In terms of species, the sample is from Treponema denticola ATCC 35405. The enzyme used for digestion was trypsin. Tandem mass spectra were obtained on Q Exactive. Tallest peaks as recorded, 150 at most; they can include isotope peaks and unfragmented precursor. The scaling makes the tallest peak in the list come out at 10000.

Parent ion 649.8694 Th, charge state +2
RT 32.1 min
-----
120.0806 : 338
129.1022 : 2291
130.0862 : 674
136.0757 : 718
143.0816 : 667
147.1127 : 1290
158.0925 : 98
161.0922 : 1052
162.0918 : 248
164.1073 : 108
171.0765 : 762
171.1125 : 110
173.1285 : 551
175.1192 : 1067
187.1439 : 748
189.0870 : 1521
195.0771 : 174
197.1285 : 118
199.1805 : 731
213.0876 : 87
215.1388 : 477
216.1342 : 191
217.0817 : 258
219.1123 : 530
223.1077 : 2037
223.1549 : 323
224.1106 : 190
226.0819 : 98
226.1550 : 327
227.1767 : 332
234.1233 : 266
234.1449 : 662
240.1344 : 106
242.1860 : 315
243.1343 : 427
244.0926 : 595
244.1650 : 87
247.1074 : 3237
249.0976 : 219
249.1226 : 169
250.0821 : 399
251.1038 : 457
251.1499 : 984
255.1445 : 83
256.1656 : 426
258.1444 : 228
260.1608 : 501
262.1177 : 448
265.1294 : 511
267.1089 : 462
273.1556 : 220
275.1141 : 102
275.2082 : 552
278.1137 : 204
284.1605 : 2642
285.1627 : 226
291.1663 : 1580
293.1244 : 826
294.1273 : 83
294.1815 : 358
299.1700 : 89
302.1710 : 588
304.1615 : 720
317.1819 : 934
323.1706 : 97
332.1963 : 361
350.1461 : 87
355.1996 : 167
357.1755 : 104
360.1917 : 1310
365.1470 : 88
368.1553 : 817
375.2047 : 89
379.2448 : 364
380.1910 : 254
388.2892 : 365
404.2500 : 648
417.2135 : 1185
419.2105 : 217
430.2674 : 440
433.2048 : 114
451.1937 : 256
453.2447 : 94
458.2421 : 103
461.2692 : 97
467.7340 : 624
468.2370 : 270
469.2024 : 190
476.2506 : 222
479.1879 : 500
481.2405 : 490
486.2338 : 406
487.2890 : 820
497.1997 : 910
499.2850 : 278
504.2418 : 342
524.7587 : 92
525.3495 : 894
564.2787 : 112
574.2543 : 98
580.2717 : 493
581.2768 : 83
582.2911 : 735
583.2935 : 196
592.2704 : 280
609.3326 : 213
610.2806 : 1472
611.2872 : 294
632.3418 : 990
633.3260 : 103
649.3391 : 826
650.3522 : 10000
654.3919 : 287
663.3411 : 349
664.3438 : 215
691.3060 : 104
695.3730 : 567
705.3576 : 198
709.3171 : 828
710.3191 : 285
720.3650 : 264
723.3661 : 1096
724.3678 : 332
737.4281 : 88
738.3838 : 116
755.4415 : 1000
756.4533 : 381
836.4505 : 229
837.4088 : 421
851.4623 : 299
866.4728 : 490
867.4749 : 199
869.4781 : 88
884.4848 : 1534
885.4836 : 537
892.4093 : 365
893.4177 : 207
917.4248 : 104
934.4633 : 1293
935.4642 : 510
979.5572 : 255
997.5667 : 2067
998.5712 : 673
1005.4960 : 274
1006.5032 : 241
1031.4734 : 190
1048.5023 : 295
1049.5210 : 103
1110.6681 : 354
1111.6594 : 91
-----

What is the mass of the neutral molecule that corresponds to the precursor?
M = (m/z − 1.00728) × 2 = 1297.724 Da.

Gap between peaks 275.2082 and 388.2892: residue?
For a gap of 113.0810, the match is leucine or isoleucine (L/I), with residue mass 113.0841.

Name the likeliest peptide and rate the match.
STILETEHLKK
Probability correct: 0.99

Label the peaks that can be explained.
m/z 129.1022: y1-18
m/z 130.0862: y1-17
m/z 147.1127: y1
m/z 161.0922: a2
m/z 171.0765: b2-18
m/z 189.0870: b2
m/z 275.2082: y2
m/z 284.1605: b3-18
m/z 285.1627: b3-18 isotope
m/z 302.1710: b3
m/z 350.1461: int TEH-18
m/z 368.1553: int TEH
m/z 379.2448: int HLK
m/z 380.1910: int EHL
m/z 388.2892: y3
m/z 481.2405: int TEHL
m/z 497.1997: int ETEH
m/z 499.2850: y8(2+)
m/z 525.3495: y4
m/z 654.3919: y5
m/z 737.4281: y6-18
m/z 755.4415: y6
m/z 866.4728: y7-18
m/z 867.4749: y7-18 isotope
m/z 884.4848: y7
m/z 885.4836: y7 isotope
m/z 979.5572: y8-18
m/z 997.5667: y8
m/z 998.5712: y8 isotope

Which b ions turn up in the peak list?
b2 and b3.

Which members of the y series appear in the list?
y1, y2, y3, y4, y5, y6, y7 and y8.

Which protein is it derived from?
ABC transporter, ATP-binding protein (TDE_0167, Q73RC3), residues 2 to 12.

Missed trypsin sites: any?
Number missed: 1, directly after K10.